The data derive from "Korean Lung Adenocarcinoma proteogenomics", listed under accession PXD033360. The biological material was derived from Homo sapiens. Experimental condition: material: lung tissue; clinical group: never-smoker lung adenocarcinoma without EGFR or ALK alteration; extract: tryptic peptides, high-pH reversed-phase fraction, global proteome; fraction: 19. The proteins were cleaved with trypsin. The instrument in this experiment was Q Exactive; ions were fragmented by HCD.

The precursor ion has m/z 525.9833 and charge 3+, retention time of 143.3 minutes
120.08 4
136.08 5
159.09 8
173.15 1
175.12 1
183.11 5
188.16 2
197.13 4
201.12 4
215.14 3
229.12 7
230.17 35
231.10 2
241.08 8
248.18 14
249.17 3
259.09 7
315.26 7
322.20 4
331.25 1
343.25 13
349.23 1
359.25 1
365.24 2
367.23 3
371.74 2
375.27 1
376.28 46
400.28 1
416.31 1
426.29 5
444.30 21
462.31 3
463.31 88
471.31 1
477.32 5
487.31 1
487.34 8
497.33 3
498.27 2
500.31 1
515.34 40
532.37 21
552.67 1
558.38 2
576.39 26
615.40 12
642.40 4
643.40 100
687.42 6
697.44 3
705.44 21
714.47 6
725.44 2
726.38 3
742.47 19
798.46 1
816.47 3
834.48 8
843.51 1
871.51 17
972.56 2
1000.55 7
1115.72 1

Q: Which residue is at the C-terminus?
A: Lysine, written K.

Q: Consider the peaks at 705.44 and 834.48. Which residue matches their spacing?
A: The residue mass of glutamate (E) is 129.04, which matches the gap of 129.04.

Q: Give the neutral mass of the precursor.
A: 1574.928 Da, the result of (m/z minus 1.00728) times 3.

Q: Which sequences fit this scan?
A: (+229.16)-LTAQVEELSK(+229.16) (prob. 99%)

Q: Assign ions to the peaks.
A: 183.11: int(LS-H2O) | 201.12: int(LS) | 229.12: int(VE) | 230.17: cleaved tag | 231.10: int(EE-CO) | 241.08: int(EE-H2O) | 259.09: int(EE) | 315.26: a(1) | 343.25: b(1) | 359.25: y(1)-NH3 | 376.28: y(1) | 416.31: a(2) | 426.29: b(2)-H2O | 444.30: b(2) | 463.31: y(2) | 487.34: a(3) | 497.33: b(3)-H2O | 515.34: b(3) | 558.38: y(3)-H2O | 576.39: y(3) | 615.40: a(4) | 643.40: b(4) | 687.42: y(4)-H2O | 705.44: y(4) | 714.47: a(5) | 725.44: b(5)-NH3 | 742.47: b(5) | 816.47: y(5)-H2O | 834.48: y(5) | 843.51: a(6) | 871.51: b(6) | 972.56: a(7) | 1000.55: b(7)

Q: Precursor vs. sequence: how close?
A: The calculated m/z comes out at 525.9834, for an error of -0.3 ppm.

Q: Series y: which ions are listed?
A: y1, y2, y3, y4 and y5.

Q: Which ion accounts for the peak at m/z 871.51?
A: You are looking at b(6) at m/z 871.51, which corresponds to the first 6 residues (LTAQVE), charge 1+.